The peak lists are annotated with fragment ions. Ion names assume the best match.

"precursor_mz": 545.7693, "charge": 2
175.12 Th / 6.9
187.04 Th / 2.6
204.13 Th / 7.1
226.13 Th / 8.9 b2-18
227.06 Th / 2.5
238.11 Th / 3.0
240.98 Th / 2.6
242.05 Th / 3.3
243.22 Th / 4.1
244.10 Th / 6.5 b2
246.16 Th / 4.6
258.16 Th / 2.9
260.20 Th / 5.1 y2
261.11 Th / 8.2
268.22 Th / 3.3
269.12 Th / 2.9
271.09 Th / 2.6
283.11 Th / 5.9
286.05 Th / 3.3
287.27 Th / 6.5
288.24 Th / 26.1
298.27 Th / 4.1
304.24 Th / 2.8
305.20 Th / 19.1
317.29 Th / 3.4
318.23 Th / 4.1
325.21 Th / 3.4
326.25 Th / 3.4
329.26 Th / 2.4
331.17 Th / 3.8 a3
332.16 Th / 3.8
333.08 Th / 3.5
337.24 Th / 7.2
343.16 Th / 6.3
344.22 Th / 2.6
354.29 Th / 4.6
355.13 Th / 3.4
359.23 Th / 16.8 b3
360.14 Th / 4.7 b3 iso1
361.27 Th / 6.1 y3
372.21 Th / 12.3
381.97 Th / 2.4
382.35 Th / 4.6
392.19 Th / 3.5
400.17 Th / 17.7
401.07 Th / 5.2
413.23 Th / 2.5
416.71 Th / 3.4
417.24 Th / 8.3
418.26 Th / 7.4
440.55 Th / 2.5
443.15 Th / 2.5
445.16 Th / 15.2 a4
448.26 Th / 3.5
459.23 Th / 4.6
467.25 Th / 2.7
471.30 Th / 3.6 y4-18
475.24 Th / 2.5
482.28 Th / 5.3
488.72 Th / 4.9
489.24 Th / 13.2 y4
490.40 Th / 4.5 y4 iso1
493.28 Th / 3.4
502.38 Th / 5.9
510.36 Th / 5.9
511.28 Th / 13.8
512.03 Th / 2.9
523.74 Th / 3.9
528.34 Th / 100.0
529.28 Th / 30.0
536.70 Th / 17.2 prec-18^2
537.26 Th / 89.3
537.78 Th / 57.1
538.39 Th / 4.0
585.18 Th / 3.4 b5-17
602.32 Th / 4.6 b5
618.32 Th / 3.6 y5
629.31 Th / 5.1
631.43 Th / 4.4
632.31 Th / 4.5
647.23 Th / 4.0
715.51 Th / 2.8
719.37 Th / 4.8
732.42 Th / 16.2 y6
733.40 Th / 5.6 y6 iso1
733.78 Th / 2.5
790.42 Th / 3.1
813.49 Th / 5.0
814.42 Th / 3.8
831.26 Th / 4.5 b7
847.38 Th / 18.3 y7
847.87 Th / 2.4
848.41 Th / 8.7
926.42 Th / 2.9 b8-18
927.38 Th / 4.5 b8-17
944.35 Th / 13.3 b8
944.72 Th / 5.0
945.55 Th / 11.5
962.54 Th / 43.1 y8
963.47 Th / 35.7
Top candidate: KDDNEQTLK - 99%
Modified residues: none
Monoisotopic mass: 1089.5302 Da
Mass error: -5.7 ppm
Intensity explained: 25%
Backbone bonds with an ion: 8 of 8
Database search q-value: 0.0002
Source protein: Adenylate kinase active site lid domain-containing protein (AB1Y20_012175, A0AB34IQF8)
Observed mass: 1089.524 Da

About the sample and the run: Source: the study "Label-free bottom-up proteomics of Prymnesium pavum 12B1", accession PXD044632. The analysed material came from Prymnesium parvum. Sample details: strain: 12B1; material: lyophilized cell pellet; extract: tryptic peptides (urea/SDS lysate). Peptides were produced with trypsin as the protease. Run on Orbitrap Fusion, fragmented with CID. Fragments were measured at unit resolution, so match them within 0.5 m/z.